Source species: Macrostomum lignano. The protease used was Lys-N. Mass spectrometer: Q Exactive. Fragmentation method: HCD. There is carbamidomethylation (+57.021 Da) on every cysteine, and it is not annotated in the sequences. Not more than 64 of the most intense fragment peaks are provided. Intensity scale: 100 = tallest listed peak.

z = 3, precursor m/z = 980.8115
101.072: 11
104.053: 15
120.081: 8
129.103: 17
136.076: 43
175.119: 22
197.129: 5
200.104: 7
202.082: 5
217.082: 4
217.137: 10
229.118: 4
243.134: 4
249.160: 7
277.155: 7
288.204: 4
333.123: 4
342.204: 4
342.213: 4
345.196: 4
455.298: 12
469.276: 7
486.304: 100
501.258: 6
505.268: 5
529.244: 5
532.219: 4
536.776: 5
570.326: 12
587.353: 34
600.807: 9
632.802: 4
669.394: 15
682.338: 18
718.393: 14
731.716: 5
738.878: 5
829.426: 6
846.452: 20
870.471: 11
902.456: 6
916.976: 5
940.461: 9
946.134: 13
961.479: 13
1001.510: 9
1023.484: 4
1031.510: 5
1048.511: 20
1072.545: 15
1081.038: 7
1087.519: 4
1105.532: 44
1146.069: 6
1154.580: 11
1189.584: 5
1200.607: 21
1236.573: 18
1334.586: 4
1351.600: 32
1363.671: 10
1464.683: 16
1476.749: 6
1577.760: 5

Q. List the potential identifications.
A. KNVIDVSNMAQYLIDMGSDQMTPTIR
Match probability: 0.99

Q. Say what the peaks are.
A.
mz,ion
486.30,y(4)
1105.53,y(10)
136.08,Imm-Y
587.35,y(5)
1351.60,y(12)
175.12,y(1)
1200.61,b(11)
846.45,y(7)
1048.51,y(9)
682.34,b(12)^2+
1236.57,y(11)
1464.68,y(13)
104.05,Imm-M
669.39,b(6)
1072.55,b(10)
718.39,y(6)
961.48,y(8)
570.33,b(5)
455.30,b(4)
101.07,Imm-Q
870.47,b(8)
1363.67,b(12)
1001.51,b(9)
600.81,b(11)^2+
200.10,internal AQ
277.16,b(5)-17^2+
469.28,y(4)-17
829.43,y(7)-17
501.26,b(9)^2+
1476.75,b(13)
202.08,internal SN
505.27,internal YLID
1577.76,y(14)
536.78,b(10)^2+
738.88,b(13)^2+
342.20,internal LID
342.21,b(3)
229.12,internal ID
288.20,y(2)
1087.52,y(10)-18
333.12,internal SNM

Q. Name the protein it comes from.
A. VWFD domain-containing protein (A0A1I8H5S9), residues 612 to 637 (shared; other genes: 2).